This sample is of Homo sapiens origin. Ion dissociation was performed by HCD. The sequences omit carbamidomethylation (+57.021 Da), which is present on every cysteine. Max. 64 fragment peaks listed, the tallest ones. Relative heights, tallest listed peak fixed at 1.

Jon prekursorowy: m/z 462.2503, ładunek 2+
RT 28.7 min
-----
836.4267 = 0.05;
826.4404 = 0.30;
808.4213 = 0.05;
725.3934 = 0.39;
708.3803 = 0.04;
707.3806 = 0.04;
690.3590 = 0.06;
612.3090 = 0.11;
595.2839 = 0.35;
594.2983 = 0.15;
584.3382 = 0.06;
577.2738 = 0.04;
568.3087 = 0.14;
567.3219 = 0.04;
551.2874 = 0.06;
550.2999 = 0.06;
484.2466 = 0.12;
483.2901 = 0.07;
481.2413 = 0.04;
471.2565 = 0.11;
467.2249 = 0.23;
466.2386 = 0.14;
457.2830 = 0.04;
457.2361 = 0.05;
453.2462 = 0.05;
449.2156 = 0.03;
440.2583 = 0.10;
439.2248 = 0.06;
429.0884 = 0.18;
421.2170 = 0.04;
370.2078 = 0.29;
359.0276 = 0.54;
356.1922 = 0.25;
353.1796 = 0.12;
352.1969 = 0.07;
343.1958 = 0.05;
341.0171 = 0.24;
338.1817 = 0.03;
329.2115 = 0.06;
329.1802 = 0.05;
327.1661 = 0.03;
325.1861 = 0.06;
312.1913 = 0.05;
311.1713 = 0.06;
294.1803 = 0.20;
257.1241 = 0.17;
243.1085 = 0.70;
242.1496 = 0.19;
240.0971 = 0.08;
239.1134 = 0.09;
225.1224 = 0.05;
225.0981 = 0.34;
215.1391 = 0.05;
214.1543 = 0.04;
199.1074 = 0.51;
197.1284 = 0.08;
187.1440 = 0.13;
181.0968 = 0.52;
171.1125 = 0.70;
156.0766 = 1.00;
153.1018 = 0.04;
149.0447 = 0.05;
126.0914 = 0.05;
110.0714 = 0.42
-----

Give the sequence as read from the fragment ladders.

The precursor sits at m/z 462.2503 with charge 2+, so the neutral mass is 922.486 Da.

y series, C-terminal end first, starting from the mass of water plus a proton (19.018):
y1 156.0766: +137.0588 = H
y2 243.1085: +87.0319 = S
y3 356.1922: +113.0837 = L/I
y4 484.2466: +128.0544 = Q
y5 612.3090: +128.0624 = Q
y6 725.3934: +113.0844 = L/I
y7 826.4404: +101.0470 = T
Mass difference, last y ion to MH+: 97.05 = P

b ladder from the N-terminus, baseline proton = 1.007:
b2 199.1074: +198.1001 = perhaps P + T (order unknown)
b3 312.1913: +113.0839 = L/I
b5 568.3087: +256.1174 = a gap consistent with Q + Q
Final b -> MH+ less water: 337.17 = a gap of unknown composition

Match = PTLQQISH, mass (calc.) = 922.487 Da. The steps do not tell L from I, so the letters chosen there are not shown by the ladders.

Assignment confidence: 99%
Marked peaks:
- y1, 156.0766
- y2, 243.1085
- y3, 356.1922
- y4, 484.2466
- y5, 612.3090
- y6, 725.3934
- y7, 826.4404
- b2, 199.1074
- b3, 312.1913
- b5, 568.3087
- y2-H2O, 225.0981
- y3-H2O, 338.1817
- y4-H2O, 466.2386
- y4-NH3, 467.2249
- y5-H2O, 594.2983
- y5-NH3, 595.2839
- y6-H2O, 707.3806
- b2-H2O, 181.0968
- b3-H2O, 294.1803
- b5-H2O, 550.2999
- b5-NH3, 551.2874
- a2, 171.1125
- parent-H2O++, 453.2462
- internal TL-CO, 187.1440
- internal TL-H2O, 197.1284
- internal LQ-CO, 214.1543
- internal TL, 215.1391
- internal LQ, 242.1496
- internal QQ, 257.1241
- internal QIS-H2O, 311.1713
- internal TLQ-H2O, 325.1861
- internal QIS, 329.1802
- internal TLQ, 343.1958
- internal LQQ, 370.2078
- internal TLQQ, 471.2565
- internal LQQI, 483.2901
- imm. H, 110.0714